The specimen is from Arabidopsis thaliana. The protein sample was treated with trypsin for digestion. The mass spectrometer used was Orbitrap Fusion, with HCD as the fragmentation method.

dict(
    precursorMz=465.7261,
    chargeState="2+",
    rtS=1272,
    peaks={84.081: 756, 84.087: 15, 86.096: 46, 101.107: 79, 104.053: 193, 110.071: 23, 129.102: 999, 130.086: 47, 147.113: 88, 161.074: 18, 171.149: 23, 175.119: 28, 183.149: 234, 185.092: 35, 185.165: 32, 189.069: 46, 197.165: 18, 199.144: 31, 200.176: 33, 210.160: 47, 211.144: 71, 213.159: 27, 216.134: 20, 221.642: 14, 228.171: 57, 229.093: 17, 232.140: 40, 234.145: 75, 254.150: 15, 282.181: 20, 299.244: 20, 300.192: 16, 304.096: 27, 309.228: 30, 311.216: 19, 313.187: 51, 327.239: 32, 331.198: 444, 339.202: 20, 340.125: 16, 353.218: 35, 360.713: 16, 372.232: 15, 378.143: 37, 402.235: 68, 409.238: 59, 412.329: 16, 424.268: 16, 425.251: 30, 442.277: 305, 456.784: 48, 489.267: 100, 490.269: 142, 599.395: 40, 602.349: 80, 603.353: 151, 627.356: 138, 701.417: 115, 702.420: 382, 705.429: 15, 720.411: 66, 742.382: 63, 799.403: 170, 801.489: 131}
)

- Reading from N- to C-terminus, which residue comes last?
  R = arginine.

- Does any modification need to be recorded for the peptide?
  No, there is none to report.

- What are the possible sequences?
  MGDGQPIGR
Match confidence: 0.99
Also possible: n/a

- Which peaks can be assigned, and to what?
  86.096 imm. L/I | 104.053 imm. M | 161.074 a2 | 175.119 y1 | 189.069 b2 | 221.642 y4^2 | 232.140 y2 | 304.096 b3 | 424.268 y4-H2O | 425.251 y4-NH3 | 442.277 y4 | 627.356 y6 | 742.382 y7 | 799.403 y8

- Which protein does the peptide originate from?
  UDP-arabinopyranose mutase 2 (RGP2, Q9LFW1), residues 235 to 243 (other genes whose proteins hold it: 4).

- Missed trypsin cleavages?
  Missed cleavages: none.